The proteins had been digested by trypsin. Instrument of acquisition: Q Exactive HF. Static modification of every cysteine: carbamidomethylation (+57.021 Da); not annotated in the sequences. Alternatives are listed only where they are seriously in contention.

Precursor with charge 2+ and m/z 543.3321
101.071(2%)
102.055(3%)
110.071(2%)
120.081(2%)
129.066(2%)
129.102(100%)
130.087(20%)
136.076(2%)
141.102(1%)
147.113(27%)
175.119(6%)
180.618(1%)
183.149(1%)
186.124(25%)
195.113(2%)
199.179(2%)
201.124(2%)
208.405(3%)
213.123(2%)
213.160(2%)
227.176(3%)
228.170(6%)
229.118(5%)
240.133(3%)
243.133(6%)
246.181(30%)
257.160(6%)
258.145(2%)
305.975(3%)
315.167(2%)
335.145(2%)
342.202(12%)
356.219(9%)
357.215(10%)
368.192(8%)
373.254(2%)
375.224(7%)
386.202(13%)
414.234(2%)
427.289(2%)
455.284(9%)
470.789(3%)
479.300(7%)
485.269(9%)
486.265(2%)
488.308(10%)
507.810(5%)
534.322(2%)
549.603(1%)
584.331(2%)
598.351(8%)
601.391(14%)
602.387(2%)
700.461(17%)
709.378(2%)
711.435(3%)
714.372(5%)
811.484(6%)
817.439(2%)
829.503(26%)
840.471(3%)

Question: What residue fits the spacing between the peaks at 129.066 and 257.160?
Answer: The observed gap, 128.094, agrees with the residue mass of lysine (K), 128.095.

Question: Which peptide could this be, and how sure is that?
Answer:
* AGKEVLLEVK, 99%

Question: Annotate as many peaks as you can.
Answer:
| m/z | ion |
|---|---|
| 101.071 | a2 |
| 102.055 | imm. E |
| 129.066 | b2 |
| 129.102 | y1-18 |
| 130.087 | y1-17 |
| 147.113 | y1 |
| 186.124 | internal GK |
| 199.179 | internal LL-28 |
| 201.124 | internal EV-28 |
| 213.160 | internal VL |
| 227.176 | internal LL |
| 228.170 | y2-18 |
| 229.118 | internal EV |
| 240.133 | b3-17 |
| 243.133 | internal LE |
| 246.181 | y2 |
| 257.160 | b3 |
| 258.145 | internal KE |
| 315.167 | internal GKE |
| 342.202 | internal EVL |
| 356.219 | b7(2+) |
| 357.215 | y3-18 |
| 368.192 | b4-18 |
| 375.224 | y3 |
| 386.202 | b4 |
| 414.234 | internal GKEV |
| 455.284 | internal EVLL |
| 470.789 | y8-17(2+) |
| 479.300 | y8(2+) |
| 485.269 | b5 |
| 488.308 | y4 |
| 507.810 | y9(2+) |
| 534.322 | precursor-18(2+) |
| 598.351 | b6 |
| 601.391 | y5 |
| 700.461 | y6 |
| 711.435 | b7 |
| 811.484 | y7-18 |
| 829.503 | y7 |
| 840.471 | b8 |

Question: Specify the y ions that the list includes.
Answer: y1, y2, y3, y4, y5, y6, y7, y8 and y9.

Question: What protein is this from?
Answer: Beta-2-syntrophin (SNTB2, Q13425), residues 186 to 195; number of other genes with the same peptide: 1.

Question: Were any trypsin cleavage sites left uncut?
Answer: Missed cleavages: 1; C-terminal to K3.